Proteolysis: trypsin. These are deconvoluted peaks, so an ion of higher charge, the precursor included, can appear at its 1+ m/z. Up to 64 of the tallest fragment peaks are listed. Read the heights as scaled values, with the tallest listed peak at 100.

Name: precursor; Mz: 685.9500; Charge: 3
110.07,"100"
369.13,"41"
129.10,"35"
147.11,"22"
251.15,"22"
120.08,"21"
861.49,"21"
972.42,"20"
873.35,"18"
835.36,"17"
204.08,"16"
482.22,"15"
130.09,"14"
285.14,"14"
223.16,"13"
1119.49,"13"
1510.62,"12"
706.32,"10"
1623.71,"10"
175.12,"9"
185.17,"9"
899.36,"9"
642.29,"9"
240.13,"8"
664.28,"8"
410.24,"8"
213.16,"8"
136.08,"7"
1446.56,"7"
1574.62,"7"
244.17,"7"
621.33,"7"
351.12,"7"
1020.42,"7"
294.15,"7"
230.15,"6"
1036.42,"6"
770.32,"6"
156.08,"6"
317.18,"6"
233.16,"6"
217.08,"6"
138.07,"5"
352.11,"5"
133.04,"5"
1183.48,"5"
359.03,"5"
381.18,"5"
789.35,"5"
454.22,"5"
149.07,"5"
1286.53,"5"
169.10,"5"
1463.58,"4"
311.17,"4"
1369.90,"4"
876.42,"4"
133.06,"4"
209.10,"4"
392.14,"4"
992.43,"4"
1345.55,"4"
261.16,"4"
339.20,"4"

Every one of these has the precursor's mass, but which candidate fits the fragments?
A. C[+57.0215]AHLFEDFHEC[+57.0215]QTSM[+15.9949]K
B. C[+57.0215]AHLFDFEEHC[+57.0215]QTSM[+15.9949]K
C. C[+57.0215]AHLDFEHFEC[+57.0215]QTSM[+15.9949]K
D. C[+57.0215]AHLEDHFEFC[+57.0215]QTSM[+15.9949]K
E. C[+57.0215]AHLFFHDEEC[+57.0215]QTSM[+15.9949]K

The answer is A.

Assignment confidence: 99%
Ion assignments: y1 147.11 | y2 294.15 | y3 381.18 | y6 770.32 | y7 899.36 | y8 1036.42 | y9 1183.48 | b3 369.13 | b4 482.22 | b7 873.35 | b8 1020.42 | b10 1286.53 | b11 1446.56 | b12 1574.62 | y1-H2O 129.10 | y1-NH3 130.09 | y2-CH4SO 230.15 | y3-CH4SO 317.18 | y6-CH4SO 706.32 | y8-CH4SO 972.42 | y9-CH4SO 1119.49 | y12-CH4SO 1510.62 | y13-CH4SO 1623.71 | y13-H2O²⁺ 835.36 | b3-H2O 351.12 | a1 133.04 | a2 204.08 | a4 454.22 | a8 992.43 | internal AH 209.10 | internal HL-CO 223.16 | internal LF-CO 233.16 | internal HL 251.15 | internal LF 261.16 | internal FH 285.14 | internal FED 392.14 | immonium H 110.07 | immonium F 120.08